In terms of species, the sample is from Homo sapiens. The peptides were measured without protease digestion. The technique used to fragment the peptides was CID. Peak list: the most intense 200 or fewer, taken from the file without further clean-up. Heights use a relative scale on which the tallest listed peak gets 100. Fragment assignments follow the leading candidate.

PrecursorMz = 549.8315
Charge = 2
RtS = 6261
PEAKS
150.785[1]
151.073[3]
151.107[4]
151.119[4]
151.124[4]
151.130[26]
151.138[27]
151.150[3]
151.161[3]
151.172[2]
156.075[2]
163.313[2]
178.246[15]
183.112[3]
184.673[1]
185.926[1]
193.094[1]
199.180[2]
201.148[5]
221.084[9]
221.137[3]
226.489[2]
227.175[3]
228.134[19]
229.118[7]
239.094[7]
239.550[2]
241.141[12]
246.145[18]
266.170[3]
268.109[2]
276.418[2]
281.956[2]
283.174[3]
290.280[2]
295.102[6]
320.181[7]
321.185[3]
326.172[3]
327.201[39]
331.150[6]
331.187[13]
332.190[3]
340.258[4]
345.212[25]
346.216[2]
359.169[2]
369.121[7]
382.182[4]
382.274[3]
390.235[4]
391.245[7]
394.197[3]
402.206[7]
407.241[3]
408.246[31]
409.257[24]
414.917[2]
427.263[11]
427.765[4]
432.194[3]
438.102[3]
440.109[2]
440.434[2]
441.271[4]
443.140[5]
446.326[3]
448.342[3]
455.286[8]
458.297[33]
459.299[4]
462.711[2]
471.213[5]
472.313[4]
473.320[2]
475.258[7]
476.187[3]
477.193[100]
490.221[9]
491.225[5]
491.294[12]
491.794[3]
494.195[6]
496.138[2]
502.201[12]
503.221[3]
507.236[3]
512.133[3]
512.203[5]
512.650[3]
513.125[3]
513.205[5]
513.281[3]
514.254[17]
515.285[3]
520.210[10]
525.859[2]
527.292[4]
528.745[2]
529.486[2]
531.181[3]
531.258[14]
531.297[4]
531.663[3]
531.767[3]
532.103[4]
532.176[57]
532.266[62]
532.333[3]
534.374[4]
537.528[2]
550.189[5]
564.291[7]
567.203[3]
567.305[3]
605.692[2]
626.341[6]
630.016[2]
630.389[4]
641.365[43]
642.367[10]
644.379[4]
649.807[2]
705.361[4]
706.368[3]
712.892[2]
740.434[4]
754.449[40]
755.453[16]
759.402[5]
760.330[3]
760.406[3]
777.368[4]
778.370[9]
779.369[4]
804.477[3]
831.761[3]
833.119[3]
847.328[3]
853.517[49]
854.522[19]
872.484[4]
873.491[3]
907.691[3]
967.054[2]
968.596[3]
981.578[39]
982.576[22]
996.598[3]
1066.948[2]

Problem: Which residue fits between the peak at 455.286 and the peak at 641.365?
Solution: Difference 186.079, in line with tryptophan (W) (residue mass 186.079).

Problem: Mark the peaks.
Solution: 246.145 y(2), 345.212 y(3), 458.297 y(4), 644.379 y(5), 759.402 y(6), 872.484 y(7), 227.175 b(2), 340.258 b(3), 455.286 b(4), 641.365 b(5), 754.449 b(6), 853.517 b(7), 981.578 b(8), 228.134 y(2)-H2O, 229.118 y(2)-NH3, 327.201 y(3)-H2O, 441.271 y(4)-NH3, 199.180 a(2), 346.216 y(3) iso1, 459.299 y(4) iso1, 642.367 b(5) iso1, 755.453 b(6) iso1, 760.406 y(6) iso1, 854.522 b(7) iso1, 873.491 y(7) iso1, 982.576 b(8) iso1

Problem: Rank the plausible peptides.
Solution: ILIDWLVQV (very high)